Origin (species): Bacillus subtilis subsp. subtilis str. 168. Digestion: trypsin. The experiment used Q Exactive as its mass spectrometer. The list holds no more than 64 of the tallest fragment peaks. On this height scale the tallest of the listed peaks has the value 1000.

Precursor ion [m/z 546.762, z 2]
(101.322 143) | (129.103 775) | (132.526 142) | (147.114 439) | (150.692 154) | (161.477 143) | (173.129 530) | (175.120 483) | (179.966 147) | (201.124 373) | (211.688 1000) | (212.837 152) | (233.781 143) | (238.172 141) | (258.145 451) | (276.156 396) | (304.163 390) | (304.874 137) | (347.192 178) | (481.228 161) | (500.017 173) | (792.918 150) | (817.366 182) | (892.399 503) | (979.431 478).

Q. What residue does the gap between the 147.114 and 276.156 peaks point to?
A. Difference 129.042, in line with glutamate (E) (residue mass 129.043).

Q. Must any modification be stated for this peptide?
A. No, none.

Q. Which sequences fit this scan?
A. LSSEERDEK 0.99

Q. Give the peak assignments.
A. [(129.103, "y1-H2O+"), (173.129, "a2+"), (892.399, "y7+"), (979.431, "y8+"), (258.145, "y2-H2O+"), (147.114, "y1+"), (276.156, "y2+"), (201.124, "b2+"), (817.366, "b7+")]

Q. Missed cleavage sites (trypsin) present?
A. 1 missed, following R6.